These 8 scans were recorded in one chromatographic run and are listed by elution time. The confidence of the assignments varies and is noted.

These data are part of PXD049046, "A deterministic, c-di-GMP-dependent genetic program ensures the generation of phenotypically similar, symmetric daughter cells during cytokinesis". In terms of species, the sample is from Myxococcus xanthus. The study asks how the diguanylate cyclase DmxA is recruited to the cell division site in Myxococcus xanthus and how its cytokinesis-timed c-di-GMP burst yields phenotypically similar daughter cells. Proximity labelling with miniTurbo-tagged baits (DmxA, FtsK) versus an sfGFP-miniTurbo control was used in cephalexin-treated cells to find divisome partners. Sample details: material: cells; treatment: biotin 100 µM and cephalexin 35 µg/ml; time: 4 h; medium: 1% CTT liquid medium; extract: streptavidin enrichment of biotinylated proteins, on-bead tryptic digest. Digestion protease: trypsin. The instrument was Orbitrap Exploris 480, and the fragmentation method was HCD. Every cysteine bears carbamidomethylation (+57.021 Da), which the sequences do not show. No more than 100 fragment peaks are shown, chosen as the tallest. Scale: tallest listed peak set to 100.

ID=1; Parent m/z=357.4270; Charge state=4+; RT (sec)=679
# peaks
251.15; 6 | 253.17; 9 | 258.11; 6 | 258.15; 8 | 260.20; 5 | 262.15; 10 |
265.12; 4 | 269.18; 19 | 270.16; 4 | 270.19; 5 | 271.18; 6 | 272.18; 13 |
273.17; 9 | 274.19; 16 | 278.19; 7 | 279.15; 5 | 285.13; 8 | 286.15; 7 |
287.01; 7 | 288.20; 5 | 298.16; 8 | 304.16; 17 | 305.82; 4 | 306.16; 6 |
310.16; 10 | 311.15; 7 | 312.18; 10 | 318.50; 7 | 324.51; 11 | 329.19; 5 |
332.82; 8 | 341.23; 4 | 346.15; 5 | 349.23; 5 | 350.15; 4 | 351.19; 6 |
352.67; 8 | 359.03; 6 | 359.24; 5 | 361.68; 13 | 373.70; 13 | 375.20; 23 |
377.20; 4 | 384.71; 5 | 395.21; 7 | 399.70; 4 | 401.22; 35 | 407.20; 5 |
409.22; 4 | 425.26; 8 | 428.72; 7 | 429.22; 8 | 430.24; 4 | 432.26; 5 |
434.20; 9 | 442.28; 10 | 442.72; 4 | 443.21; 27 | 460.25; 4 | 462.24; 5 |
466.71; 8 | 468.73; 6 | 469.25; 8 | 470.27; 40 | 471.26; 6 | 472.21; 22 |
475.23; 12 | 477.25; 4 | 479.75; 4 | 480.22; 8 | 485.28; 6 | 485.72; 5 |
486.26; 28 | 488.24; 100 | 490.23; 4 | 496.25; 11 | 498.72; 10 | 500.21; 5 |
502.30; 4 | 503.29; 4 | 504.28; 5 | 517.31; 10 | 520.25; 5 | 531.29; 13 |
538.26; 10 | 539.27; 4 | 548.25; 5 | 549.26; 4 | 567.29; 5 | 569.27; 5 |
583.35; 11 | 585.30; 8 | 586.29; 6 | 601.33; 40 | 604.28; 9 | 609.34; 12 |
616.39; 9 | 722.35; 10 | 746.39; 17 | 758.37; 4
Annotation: 304.16 y2+ +ER; 401.22 y3+ +P; 586.29 y5+ +GQ; 475.23 y8++ +PEH; 539.27 y9++ +K; 350.15 b2+ +YW; 352.67 b5++ +KPE; 286.15 y2-H2O+; 569.27 y5-NH3+; 285.13 y5-NH3++; 466.71 y8-NH3++; 279.15 b4-H2O++
Rank 1: YWKPEHGQPER (90%)
Mods: none | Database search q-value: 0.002
Looks chimeric with: VPQHLTYGR (3+), giving 462.24 b4+; 496.25 y4+; 609.34 y5+; 746.39 y6+

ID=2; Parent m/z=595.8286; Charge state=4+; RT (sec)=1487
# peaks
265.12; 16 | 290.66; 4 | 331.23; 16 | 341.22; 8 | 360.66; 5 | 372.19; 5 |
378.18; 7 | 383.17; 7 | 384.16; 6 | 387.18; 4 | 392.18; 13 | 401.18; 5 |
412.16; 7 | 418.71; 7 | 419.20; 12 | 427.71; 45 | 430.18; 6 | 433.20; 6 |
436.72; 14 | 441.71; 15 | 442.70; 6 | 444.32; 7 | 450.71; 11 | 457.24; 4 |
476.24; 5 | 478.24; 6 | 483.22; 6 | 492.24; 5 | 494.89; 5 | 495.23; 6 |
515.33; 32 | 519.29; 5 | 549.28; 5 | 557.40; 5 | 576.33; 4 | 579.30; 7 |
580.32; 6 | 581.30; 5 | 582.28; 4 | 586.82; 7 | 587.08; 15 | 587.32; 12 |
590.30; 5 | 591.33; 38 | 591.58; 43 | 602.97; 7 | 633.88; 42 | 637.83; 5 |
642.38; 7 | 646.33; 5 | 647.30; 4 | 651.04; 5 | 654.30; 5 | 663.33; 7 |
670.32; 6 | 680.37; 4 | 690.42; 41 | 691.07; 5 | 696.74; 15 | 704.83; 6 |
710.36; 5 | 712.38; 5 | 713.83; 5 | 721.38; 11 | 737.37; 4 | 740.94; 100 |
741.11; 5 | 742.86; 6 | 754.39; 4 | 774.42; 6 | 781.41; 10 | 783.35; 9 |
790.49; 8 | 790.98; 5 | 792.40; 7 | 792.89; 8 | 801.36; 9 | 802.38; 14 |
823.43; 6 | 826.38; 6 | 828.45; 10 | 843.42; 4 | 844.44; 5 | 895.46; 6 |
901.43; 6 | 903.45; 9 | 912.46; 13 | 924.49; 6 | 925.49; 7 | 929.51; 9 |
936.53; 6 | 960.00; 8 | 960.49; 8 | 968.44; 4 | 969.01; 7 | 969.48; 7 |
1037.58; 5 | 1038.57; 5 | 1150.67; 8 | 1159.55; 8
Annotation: 331.23 y3+ +LAK; 444.32 y4+ +I; 557.40 y5+ +I; 633.88 y12++; 690.42 y13++ +I; 740.94 y14++ +T; 790.49 y15++ +V; 651.04 y18+++ +KNE; 696.74 y19+++ +H; 430.18 b3+ +EYH; 801.36 b6+ +KNE; 401.18 b6++; 450.71 b7++ +V; 372.19 b9+++ +TI; 912.46 b16++; 969.01 b17++ +I; 646.33 b17+++; 412.16 b3-H2O+; 654.30 b5-H2O+; 783.35 b6-H2O+; 392.18 b6-H2O++; 441.71 b7-H2O++; 492.24 b8-H2O++; 712.38 b12-NH3++; 903.45 b16-H2O++; 960.00 b17-H2O++; 960.49 b17-NH3++; 265.12 a2+; 591.33 precursor-H2O++++; 591.58 precursor-NH3++++
Rank 1: EYHKNEVTIGRLPGNDIILAK (90%)
Mods: none | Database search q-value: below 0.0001

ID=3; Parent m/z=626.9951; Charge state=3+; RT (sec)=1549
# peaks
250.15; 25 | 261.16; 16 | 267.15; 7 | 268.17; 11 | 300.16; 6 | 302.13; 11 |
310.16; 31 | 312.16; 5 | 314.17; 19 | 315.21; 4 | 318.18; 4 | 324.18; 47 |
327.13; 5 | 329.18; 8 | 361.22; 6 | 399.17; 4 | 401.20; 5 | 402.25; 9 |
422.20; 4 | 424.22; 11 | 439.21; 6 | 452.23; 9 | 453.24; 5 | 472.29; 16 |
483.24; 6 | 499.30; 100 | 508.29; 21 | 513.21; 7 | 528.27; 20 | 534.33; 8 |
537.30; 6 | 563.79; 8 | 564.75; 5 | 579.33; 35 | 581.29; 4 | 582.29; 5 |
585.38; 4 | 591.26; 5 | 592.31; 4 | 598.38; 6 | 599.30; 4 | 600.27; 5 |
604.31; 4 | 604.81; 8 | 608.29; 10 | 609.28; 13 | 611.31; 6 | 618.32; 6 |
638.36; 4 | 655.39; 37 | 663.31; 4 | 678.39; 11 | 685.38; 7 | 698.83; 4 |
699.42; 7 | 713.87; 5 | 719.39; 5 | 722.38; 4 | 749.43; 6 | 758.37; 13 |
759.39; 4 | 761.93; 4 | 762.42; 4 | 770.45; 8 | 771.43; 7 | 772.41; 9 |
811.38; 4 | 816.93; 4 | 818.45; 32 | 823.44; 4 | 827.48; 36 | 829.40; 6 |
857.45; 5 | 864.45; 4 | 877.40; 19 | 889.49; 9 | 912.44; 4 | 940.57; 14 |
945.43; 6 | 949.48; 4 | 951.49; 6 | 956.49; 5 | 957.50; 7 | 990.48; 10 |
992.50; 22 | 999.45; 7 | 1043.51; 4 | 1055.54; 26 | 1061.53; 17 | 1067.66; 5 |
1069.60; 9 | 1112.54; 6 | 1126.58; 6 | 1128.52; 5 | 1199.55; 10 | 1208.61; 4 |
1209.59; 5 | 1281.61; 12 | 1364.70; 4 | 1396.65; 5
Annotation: 402.25 y4+; 499.30 y5+ +P; 250.15 y5++; 598.38 y6+ +V; 655.39 y7+ +G; 818.45 y8+ +Y; 889.49 y9+ +A; 663.31 b6+; 877.40 b8+ +VD; 439.21 b8++; 990.48 b9+ +L; 1061.53 b10+ +A; 1281.61 b12+ +YG; 857.45 y17-H2O++; 1043.51 b10-H2O+; 268.17 internal-PGL; 300.16 internal-DLA
Rank 1: FKGSNEVDLAYGVPGLGR (90%)
Mods: none | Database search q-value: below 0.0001

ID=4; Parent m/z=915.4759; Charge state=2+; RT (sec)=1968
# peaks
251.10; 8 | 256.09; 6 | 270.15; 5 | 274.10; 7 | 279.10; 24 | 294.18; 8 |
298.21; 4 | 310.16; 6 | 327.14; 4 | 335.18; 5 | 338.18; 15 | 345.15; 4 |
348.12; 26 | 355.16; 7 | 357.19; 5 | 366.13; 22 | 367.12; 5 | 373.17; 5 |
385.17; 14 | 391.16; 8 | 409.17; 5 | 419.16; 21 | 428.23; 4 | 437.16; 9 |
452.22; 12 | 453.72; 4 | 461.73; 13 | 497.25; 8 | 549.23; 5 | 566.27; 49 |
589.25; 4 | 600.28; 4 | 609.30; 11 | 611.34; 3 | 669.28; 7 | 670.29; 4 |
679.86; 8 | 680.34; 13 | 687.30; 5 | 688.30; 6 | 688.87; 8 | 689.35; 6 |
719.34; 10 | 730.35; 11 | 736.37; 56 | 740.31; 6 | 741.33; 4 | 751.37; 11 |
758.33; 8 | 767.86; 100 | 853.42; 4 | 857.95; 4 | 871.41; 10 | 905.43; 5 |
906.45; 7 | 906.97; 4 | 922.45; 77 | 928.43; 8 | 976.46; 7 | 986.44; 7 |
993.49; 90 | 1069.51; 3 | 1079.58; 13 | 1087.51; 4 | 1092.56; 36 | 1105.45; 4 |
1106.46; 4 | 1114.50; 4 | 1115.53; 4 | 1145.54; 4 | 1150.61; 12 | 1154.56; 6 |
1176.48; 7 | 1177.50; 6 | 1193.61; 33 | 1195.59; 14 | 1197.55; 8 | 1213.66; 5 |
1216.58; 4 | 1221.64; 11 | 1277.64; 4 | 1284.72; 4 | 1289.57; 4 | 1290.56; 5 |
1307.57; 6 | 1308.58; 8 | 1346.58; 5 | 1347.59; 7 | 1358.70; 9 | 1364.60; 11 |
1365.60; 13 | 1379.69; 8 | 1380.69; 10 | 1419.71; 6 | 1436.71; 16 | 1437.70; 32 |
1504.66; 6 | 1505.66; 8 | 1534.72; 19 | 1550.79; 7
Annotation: 294.18 y2+ +FK; 611.34 y5+ +GFL; 1079.58 y9+; 1150.61 y10+ +A; 1221.64 y11+ +A; 1358.70 y12+ +H; 679.86 y12++; 857.95 y16++; 274.10 b3+ +DGT; 373.17 b4+ +V; 609.30 b6+ +VH; 680.34 b7+ +A; 751.37 b8+ +A; 256.09 b3-H2O+; 355.16 b4-H2O+; 906.97 precursor-NH3++
Rank 1: DGTVVHAAPEIEGFLFK (90%)
Mods: none | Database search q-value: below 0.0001 | From protein: Glutamine synthetase (BHS09_04700, A0AAE6KQL2) | Position in protein: 155-171

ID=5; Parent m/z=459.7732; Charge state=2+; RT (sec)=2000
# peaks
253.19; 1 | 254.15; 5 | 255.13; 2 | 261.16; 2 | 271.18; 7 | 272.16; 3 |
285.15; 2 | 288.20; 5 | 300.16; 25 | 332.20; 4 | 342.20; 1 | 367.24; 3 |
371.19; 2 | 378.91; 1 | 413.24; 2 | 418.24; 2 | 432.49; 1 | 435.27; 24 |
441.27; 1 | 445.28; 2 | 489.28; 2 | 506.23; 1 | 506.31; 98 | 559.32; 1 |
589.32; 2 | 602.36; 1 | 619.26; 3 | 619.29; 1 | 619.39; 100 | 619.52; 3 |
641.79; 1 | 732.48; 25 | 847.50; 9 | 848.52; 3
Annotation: 288.20 y2+ +LR; 435.27 y3+ +F; 506.31 y4+ +A; 619.39 y5+ +L; 732.48 y6+ +I; 847.50 y7+ +D; 300.16 b3+ +ADI; 413.24 b4+ +L; 271.18 y2-NH3+; 418.24 y3-NH3+; 489.28 y4-NH3+; 602.36 y5-NH3+; 272.16 a3+; 261.16 internal-FL; 332.20 internal-LAF; 342.20 internal-DIL; 445.28 internal-ILAF
Rank 1: ADILAFLR (99%)
Mods: none | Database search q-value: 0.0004 | From protein: Amino acid adenylation domain-containing protein (HNV28_06900, A0A7Y4IEY4) | Position in protein: 46-53

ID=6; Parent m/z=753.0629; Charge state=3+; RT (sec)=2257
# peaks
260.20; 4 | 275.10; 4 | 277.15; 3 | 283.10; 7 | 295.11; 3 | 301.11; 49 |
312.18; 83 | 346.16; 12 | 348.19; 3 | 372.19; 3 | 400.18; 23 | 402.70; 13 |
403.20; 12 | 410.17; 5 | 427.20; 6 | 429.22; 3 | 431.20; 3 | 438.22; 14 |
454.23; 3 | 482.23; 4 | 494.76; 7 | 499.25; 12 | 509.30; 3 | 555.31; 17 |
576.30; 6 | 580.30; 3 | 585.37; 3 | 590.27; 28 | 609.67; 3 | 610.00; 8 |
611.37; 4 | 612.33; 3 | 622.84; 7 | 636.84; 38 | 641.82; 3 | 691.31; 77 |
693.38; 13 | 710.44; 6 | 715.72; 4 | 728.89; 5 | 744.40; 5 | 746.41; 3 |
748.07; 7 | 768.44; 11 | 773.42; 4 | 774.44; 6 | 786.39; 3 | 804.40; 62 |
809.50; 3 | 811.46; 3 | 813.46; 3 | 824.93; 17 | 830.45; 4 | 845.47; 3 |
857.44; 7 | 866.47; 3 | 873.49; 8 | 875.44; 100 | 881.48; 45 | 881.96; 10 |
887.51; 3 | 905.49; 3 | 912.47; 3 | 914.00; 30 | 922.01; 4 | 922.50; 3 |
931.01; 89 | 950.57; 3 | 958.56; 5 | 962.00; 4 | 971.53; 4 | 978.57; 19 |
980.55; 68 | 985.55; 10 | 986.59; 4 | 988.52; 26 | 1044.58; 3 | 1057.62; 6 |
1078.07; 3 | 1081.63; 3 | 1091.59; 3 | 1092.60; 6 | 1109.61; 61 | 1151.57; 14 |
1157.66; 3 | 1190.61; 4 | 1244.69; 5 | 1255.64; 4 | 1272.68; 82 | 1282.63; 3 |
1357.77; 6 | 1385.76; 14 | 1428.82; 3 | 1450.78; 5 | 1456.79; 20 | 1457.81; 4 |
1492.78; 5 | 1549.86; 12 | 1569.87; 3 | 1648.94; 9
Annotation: 260.20 y2+ +IK; 585.37 y5+ +PDI; 813.46 y7+ +VE; 1190.61 y10+ +DFD; 773.42 y13++ +NLK; 914.00 y16++ +PAI; 275.10 b2+ +[Gln->pyro-Glu]-QY; 431.20 b4+ +GV; 905.49 y16-NH3++
Rank 1: [Gln->pyro-Glu]-QYGVPAINLKDFDVEPDIIK (90%)
Mods: cyclisation to pyroglutamate on the N-terminus | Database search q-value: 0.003 | From protein: Type IV pilus assembly ATPase PilB (pilB, Q1D098) | Position in protein: 56-75

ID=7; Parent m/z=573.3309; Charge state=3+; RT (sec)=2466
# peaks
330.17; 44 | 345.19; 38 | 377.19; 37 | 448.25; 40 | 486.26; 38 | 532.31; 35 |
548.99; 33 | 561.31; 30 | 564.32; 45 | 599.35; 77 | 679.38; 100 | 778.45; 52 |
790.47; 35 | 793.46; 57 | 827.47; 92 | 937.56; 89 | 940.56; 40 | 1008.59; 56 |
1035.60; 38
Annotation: 532.31 y5+; 679.38 y6+ +F; 778.45 y7+ +V; 486.26 b5+; 599.35 b6+ +I; 827.47 b8+ +LD; 940.56 b9+ +I
Rank 1: KSAAQILDIVFTNIGK (90%)
Mods: none | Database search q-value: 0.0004 | From protein: HU family DNA-binding protein (BHS09_07080, A0A4Y6BKB6) | Position in protein: 19-34

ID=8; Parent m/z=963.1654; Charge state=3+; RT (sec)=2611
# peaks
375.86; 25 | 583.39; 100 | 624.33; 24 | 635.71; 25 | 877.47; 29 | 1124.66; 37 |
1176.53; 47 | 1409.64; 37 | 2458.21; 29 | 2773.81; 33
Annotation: 583.39 y5+; 1124.66 y10+; 1409.64 b14+
Rank 1: AGSAEDPFTAEVYAQLLQDANIPVLVR (60%); else something unlisted (40%)